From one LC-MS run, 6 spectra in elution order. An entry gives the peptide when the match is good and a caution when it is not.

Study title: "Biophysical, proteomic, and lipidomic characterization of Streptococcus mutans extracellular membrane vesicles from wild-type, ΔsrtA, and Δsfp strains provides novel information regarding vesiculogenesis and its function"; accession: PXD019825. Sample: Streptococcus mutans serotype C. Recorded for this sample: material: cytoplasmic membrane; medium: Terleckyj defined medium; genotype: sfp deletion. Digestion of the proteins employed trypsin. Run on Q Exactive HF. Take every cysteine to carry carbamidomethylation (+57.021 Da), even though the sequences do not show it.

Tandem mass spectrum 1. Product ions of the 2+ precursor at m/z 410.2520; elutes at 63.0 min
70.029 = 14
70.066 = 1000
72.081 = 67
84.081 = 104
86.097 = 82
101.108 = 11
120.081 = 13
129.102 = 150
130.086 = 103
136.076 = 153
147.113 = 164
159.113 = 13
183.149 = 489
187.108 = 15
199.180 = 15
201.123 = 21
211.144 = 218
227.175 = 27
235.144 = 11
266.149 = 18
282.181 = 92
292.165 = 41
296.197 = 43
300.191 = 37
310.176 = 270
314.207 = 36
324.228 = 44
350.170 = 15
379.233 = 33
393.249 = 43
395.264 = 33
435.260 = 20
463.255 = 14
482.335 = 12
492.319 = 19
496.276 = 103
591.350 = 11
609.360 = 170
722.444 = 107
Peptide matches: unassigned
Neutral mass: 818.489 Da

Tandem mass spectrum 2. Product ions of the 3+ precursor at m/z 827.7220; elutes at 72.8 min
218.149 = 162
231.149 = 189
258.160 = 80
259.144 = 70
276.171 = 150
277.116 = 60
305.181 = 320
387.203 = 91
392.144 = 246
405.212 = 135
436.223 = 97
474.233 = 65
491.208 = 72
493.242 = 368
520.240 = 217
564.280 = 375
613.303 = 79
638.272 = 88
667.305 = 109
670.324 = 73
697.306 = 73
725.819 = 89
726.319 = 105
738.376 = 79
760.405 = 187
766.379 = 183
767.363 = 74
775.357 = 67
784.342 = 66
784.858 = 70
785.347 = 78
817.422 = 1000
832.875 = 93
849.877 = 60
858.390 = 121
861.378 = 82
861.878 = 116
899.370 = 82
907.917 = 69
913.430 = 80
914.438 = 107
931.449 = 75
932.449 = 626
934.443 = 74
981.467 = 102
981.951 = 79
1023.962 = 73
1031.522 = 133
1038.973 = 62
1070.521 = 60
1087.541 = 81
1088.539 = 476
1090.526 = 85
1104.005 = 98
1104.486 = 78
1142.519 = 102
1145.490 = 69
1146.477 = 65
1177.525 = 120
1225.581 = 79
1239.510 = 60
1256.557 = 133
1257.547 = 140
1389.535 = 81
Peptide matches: not identified
Neutral mass: 2480.144 Da

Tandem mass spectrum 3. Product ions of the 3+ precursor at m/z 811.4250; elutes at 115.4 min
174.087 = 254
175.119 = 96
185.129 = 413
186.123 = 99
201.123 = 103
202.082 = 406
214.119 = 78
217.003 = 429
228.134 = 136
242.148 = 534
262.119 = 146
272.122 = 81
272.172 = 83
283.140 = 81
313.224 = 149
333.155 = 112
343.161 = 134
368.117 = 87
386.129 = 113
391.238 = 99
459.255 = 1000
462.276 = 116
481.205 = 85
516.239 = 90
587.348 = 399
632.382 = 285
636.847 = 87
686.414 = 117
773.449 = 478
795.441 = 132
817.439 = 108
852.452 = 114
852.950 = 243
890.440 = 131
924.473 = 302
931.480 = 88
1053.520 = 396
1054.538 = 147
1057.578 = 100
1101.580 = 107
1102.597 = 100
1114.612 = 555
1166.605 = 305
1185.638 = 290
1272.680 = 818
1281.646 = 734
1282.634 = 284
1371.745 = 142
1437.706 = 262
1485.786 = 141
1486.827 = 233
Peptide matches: not identified
Neutral mass: 2431.253 Da

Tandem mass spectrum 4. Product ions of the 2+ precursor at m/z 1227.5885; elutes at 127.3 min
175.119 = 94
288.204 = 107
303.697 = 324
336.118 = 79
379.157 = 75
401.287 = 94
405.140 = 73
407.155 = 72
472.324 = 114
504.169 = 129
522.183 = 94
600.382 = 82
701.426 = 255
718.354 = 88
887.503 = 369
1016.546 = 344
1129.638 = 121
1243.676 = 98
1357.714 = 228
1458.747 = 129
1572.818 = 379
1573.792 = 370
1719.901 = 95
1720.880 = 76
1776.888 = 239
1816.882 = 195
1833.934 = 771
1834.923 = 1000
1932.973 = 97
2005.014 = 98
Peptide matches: unknown
Neutral mass: 2453.162 Da

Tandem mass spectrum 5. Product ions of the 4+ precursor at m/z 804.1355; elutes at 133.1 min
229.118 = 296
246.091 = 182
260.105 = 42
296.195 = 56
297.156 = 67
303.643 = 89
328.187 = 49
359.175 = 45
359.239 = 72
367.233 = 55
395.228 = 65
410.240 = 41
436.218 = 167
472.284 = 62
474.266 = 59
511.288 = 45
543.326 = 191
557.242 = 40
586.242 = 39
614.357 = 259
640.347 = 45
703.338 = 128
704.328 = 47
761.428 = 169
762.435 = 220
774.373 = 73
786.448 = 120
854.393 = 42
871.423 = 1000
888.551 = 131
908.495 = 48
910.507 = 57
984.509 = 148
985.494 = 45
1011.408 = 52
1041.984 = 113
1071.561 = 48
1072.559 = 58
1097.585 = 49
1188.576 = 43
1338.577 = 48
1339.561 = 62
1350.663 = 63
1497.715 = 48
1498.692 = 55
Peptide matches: none found
Neutral mass: 3212.513 Da
A peptide near this m/z would explain some peaks: DLVFGNEHFYDYFFAASPIR (3+, m/z 803.38): b2 229.118, b3 328.187, y4 472.284, y5 543.326, y7 761.428, y8 908.495, y9 1071.561

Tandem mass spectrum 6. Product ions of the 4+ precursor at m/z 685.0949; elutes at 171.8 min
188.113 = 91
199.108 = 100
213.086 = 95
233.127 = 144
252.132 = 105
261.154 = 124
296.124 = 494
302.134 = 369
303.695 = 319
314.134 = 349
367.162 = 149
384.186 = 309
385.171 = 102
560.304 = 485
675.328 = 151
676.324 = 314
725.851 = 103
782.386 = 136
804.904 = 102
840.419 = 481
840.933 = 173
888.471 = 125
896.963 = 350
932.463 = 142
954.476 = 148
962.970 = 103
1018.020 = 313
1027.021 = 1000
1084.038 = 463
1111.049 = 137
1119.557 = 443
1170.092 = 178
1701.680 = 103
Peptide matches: not identified
Neutral mass: 2736.350 Da